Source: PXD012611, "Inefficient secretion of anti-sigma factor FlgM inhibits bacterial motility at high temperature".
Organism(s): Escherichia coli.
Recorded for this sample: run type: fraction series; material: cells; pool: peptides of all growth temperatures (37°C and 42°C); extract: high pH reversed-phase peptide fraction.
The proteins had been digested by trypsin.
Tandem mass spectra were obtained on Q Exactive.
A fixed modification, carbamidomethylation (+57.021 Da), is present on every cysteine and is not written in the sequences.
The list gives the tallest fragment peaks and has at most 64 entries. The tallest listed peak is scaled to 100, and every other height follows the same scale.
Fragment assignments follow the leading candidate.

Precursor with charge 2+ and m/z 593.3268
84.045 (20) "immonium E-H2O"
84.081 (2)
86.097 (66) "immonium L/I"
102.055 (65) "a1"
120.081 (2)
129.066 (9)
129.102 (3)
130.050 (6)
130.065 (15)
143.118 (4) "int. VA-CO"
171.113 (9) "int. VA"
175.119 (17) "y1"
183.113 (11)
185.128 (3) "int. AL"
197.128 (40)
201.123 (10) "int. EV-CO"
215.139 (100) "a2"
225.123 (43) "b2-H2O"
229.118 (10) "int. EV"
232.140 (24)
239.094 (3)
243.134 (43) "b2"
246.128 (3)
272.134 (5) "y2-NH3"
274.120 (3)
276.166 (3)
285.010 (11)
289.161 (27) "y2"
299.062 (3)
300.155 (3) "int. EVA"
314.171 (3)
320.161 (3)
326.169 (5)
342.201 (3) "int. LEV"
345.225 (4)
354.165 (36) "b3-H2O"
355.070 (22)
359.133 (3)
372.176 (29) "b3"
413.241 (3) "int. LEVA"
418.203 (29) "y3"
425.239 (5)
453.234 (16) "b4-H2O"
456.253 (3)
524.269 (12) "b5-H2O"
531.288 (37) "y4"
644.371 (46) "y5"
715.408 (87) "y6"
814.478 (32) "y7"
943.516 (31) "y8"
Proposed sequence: ELEVALLENR (confidence 99%)
Calculated mass: 1184.6401 Da
Intensity explained: 81%
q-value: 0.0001
Protein match: Porphobilinogen deaminase (hemC, Q8XAP3)
Position in protein: 65-74
Observed mass: 1184.639 Da